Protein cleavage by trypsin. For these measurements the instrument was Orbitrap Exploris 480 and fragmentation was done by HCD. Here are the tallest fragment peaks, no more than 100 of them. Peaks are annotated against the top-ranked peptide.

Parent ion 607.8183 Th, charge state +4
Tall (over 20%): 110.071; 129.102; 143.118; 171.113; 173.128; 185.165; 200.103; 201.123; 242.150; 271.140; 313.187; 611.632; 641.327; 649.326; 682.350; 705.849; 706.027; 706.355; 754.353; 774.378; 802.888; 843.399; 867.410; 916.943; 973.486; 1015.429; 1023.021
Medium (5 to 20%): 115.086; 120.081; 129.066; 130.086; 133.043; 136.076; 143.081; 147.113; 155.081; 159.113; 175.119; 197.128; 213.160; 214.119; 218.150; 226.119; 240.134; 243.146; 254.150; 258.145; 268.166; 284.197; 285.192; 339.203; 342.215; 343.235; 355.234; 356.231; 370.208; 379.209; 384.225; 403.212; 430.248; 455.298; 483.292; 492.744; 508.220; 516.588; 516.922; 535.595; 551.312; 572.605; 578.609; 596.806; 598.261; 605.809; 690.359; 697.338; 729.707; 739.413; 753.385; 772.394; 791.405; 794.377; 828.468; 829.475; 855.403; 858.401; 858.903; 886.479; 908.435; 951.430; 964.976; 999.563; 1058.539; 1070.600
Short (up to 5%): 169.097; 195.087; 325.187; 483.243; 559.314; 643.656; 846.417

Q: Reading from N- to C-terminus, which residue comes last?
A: R, that is, arginine.

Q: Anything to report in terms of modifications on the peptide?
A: The answer is no.

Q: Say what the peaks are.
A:
175.119 y(1) +R
403.212 y(3) +PM
559.314 y(4) +R
846.417 y(7) +GTE
605.809 y(11)++
641.327 y(12)++ +A
705.849 y(13)++ +E
774.378 y(14)++ +H
516.588 y(14)+++
802.888 y(15)++ +G
535.595 y(15)+++
867.410 y(16)++ +E
578.609 y(16)+++
916.943 y(17)++ +V
611.632 y(17)+++
973.486 y(18)++ +I
649.326 y(18)+++
1023.021 y(19)++ +V
682.350 y(19)+++
1058.539 y(20)++ +A
706.027 y(20)+++
729.707 y(21)+++ +A
753.385 y(22)+++ +A
772.394 y(23)+++ +G
171.113 b(2) +LG
242.150 b(3) +A
313.187 b(4) +A
384.225 b(5) +A
483.292 b(6) +V
596.806 y(11)-H2O++
697.338 y(13)-NH3++
794.377 y(15)-NH3++
858.401 y(16)-H2O++
858.903 y(16)-NH3++
908.435 y(17)-NH3++
964.976 y(18)-NH3++
143.118 a(2)
285.192 a(4)
356.231 a(5)
455.298 a(6)
115.086 internal AA-CO
129.066 internal GA
143.081 internal AA
185.165 internal VI-CO
195.087 internal GH
200.103 internal GAA
213.160 internal VI
214.119 internal AAA
271.140 internal GAAA
284.197 internal AVI
355.234 internal AAVI
110.071 H immonium
516.922 y(14)+++ 13C
706.355 y(20)+++ 13C

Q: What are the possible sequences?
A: LGAAAVIVEGHEAGGHLGTERPMR - 0.99

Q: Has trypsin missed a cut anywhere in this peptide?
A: It has none.

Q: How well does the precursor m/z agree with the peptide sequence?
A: The error is 0.0 ppm relative to the theoretical m/z of 607.8183.

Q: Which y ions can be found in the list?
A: y1, y3, y4, y7, y11, y12, y13, y14, y15, y16, y17, y18, y19, y20, y21, y22 and y23.